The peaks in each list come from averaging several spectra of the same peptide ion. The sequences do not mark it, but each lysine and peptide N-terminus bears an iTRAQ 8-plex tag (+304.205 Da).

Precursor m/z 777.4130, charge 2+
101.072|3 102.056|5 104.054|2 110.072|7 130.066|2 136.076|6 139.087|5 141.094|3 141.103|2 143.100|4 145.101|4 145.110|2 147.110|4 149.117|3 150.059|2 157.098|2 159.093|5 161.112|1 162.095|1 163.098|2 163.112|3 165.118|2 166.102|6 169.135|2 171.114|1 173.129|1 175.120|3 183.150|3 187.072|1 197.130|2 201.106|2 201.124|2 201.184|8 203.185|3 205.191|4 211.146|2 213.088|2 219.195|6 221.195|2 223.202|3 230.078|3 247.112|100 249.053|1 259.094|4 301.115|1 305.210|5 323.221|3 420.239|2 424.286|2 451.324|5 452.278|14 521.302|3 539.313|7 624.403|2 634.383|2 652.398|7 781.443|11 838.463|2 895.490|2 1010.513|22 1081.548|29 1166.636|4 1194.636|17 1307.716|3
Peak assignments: y2+ at 247.112, b8+ at 1081.548, b7+ at 1010.513, b9+ at 1194.636, b1+ at 452.278, b4+ at 781.443, b2+ at 539.313, b3+ at 652.398, cleaved tag at 305.210, immonium E at 102.056, a9+ at 1166.636, int. GGD at 230.078, b10+ at 1307.716, b2-H2O+ at 521.302, int. IP-CO at 183.150, y1+ at 150.059, a1+ at 424.286, b3-H2O+ at 634.383, b5+ at 838.463, b6+ at 895.490, immonium M at 104.054, a3+ at 624.403, int. SL at 201.124, int. IP at 211.146, int. SL-CO at 173.129, int. GGDA at 301.115, int. EG at 187.072
First choice: FSLEGGDALIPM
Match probability: 99%
Mods: only the fixed ones
Elemental formula: C63[13C]7H112N15[15N]O21S
Calculated mass: 1552.8114 Da
Protein: 2-oxoglutarate dehydrogenase E1 component (sucA, P0AFG3)

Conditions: Organism: Escherichia coli. Fragmentation type: HCD.